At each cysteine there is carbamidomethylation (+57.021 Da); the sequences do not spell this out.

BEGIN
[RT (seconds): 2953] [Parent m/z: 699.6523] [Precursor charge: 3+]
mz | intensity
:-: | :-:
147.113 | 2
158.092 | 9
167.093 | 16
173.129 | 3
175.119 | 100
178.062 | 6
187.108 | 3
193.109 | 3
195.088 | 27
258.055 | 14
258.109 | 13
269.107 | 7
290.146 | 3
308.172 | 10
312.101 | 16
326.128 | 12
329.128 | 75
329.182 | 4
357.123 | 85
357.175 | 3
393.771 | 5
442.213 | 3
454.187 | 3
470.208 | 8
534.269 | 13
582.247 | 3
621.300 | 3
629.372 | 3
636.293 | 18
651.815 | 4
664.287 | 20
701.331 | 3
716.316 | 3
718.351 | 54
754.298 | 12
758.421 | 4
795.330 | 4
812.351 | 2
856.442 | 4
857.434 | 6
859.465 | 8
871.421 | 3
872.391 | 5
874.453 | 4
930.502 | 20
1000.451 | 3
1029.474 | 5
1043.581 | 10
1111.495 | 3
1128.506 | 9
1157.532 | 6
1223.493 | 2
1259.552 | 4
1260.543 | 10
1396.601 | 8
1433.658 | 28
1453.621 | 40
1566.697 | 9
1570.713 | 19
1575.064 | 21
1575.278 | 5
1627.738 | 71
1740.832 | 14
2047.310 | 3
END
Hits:
#1 CN(-nh3)VLGHMQQGDRPSPFDR - moderate, 75%
Measured neutral mass: 2095.935 Da
Interpreted peaks:
* 175.119 = y1
* 357.123 = b3
* 329.128 = a3
* 1627.738 = y14
* 718.351 = y6
* 1433.658 = y12
* 195.088 = GH internal
* 664.287 = b6
* 1570.713 = y13
* 636.293 = a6
* 167.093 = GH-28 internal
* 1740.832 = y15
* 258.055 = b2
* 534.269 = y4
* 326.128 = GHM internal
* 308.172 = LGH internal
* 158.092 = y1-17
* 470.208 = b4
* 269.107 = HM internal
* 857.434 = y7-17
* 1157.532 = y10-17
* 1029.474 = y9-17
* 856.442 = y7-18
* 651.815 = y11^2
* 795.330 = b7
* 874.453 = y7
* 454.187 = GHMQ internal
* 621.300 = y5
* 290.146 = y2
* 701.331 = y6-17
* 442.213 = a4
* 1223.493 = b11

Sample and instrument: In terms of species, the sample is from Schistosoma mansoni. Sample conditions: material: esophageal fragment; time: adult, 45 days after mouse infection. Protease used: trypsin.